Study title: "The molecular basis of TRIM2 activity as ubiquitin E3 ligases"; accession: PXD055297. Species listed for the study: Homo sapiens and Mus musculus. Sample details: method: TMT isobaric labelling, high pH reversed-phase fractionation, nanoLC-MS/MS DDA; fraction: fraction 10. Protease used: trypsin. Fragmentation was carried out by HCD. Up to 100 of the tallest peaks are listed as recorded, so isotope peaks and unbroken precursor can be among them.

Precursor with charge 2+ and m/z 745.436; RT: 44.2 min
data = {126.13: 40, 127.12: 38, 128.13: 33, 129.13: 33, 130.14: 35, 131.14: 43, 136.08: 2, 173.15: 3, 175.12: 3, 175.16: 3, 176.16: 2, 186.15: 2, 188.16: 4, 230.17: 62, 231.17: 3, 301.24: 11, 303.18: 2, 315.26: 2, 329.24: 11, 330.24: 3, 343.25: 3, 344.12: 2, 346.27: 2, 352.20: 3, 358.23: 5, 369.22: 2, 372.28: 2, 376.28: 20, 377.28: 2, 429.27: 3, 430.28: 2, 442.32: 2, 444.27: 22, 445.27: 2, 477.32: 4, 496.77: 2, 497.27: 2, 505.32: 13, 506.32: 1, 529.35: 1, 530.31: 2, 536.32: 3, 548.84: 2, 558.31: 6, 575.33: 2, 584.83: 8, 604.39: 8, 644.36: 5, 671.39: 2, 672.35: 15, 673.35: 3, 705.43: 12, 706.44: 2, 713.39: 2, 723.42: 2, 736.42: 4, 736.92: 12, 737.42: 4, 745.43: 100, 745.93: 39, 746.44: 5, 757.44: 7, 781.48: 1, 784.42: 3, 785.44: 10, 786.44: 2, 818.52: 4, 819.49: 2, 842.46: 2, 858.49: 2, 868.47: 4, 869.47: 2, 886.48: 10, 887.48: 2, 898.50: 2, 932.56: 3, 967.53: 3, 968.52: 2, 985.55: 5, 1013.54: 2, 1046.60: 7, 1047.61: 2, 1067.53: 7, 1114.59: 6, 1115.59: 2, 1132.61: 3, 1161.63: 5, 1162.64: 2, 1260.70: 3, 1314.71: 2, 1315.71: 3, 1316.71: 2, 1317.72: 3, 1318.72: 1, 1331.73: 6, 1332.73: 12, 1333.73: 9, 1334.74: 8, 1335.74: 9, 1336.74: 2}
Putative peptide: (+229.16)-VDNNLTVEK(+229.16)
Confidence in the match: confident
Close rivals: none
PTMs: a TMT 6/10/11-plex tag on the N-terminus and a TMT 6/10/11-plex tag on K9
Chemical formula: C59[13C]8H114N14[15N]2O21
Bond coverage: 8 of 8
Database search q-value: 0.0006
Observed mass: 1488.857 Da
Order not shown by the fragments: none
Annotation: 126.13 tag reporter, 127.12 tag reporter, 128.13 tag reporter, 129.13 tag reporter, 130.14 tag reporter, 131.14 tag reporter, 230.17 tag ion, 231.17 tag ion iso1, 301.24 a1, 329.24 b1, 344.12 internal DNN, 376.28 y1, 377.28 y1 iso1, 444.27 b2, 445.27 b2 iso1, 505.32 y2, 506.32 y2 iso1, 530.31 a3, 558.31 b3, 604.39 y3, 644.36 a4, 672.35 b4, 673.35 b4 iso1, 705.43 y4, 706.44 y4 iso1, 736.42 precursor-H2O(2+), 736.92 precursor-NH3(2+), 737.42 precursor-NH3(2+) iso1, 745.43 precursor(2+), 745.93 precursor(2+) iso1, 746.44 precursor(2+) iso2, 757.44 a5, 785.44 b5, 786.44 b5 iso1, 818.52 y5, 858.49 a6, 868.47 b6-H2O, 869.47 b6-H2O iso1, 886.48 b6, 887.48 b6 iso1, 932.56 y6, 967.53 b7-H2O, 968.52 b7-NH3, 985.55 b7, 1046.60 y7, 1047.61 y7 iso1, 1114.59 b8, 1115.59 b8 iso1, 1161.63 y8, 1162.64 y8 iso1